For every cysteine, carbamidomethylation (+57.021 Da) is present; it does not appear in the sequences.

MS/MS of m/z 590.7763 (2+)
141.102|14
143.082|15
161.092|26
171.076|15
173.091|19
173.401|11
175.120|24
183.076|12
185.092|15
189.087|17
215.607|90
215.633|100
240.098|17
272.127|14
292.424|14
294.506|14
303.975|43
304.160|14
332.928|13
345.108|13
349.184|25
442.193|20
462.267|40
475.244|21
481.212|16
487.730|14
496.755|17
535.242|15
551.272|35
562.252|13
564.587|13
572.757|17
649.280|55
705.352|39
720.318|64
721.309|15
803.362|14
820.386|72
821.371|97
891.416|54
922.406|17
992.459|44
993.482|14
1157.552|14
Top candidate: TSTADNEISSR 0.99
Formula: C45H77N15O22 | Calculated monoisotopic mass: 1179.5368 Da | Cleavages seen: 7 of 10 | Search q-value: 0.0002 | Organism: Bos taurus | Precursor neutral mass: 1179.538 Da
Peak annotations: a2 = 161.092, b2-H2O = 171.076, y1 = 175.120, b2 = 189.087, b3-H2O = 272.127, y3 = 349.184, y4 = 462.267, y9-H2O^2 = 487.730, y6 = 705.352, y7-NH3 = 803.362, y7 = 820.386, y8 = 891.416, y9 = 992.459

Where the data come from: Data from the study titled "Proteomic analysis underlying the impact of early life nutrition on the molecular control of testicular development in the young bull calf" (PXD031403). Origin (species): Bos taurus. Experimental condition: material: testes parenchyma. The digest was prepared with trypsin. MS2 spectra: HCD, acquired on Q Exactive.